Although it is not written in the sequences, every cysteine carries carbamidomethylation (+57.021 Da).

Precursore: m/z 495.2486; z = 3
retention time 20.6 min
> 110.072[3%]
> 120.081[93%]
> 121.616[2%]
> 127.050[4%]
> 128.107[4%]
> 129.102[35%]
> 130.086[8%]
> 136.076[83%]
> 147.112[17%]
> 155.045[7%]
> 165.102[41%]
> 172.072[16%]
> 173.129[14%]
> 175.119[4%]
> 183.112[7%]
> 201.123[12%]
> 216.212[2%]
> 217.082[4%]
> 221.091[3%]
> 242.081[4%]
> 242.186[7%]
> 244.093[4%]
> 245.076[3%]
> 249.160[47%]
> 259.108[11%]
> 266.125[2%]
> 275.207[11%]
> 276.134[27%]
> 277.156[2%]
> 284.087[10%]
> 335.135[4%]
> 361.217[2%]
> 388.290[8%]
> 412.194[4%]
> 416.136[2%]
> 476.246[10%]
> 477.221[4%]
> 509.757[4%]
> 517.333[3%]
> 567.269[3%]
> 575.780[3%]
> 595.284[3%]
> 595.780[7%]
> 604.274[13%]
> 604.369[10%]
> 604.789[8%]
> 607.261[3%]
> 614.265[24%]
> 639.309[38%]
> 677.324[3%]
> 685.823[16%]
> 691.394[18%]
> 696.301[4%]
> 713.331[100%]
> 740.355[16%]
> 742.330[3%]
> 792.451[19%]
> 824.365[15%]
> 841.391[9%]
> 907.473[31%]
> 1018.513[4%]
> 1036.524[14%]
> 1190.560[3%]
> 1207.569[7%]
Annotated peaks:
ion	m/z
y1 +K	147.112
y2 +K	275.207
y3 +L	388.290
y4 +Q[+0.9840]	517.333
y5 +S	604.369
y6 +S	691.394
y7 +T	792.451
y8 +D	907.473
y9 +Q[+0.9840]	1036.524
y10++ +N	575.780
y11 +G	1207.569
y12++ +Y	685.823
b2 +IY	277.156
y1-H2O	129.102
y1-NH3	130.086
y9-H2O	1018.513
y9-H2O++	509.757
y10-NH3++	567.269
y11-NH3	1190.560
y11-H2O++	595.284
y11-NH3++	595.780
a2	249.160
int YGN	335.135
imm. Y	136.076
Call: IYGNQ[+0.9840]DTSSQ[+0.9840]LKK
Est. probability: 85%
Also possible: IYGN[+0.9840]QDTSSQ[+0.9840]LKK (confidence 10%)
The peaks do not settle the modification site.
Monoisotopic mass: 1482.7202 Da
Explained intensity: 40%
Backbone bonds with an ion: 12 of 12
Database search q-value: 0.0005
Protein: Inter-alpha-trypsin inhibitor heavy chain H2 (ITIH2, P19823)
Taxon: Homo sapiens

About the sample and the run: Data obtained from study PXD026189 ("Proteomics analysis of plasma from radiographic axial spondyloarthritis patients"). Origin (species): Homo sapiens. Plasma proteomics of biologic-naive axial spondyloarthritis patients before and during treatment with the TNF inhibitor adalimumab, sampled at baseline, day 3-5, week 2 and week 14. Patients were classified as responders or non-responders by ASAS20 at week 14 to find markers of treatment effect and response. Plasma depleted of six abundant proteins (Hu6 affinity cartridge), short SDS-PAGE migration, single band excised, trypsin digestion, label-free LC-MS/MS on Q Exactive HF. Experimental condition: material: depleted plasma; treatment: adalimumab; clinical group: axial spondyloarthritis, non-responder. Peptides were produced with trypsin as the protease. The instrument was Q Exactive HF.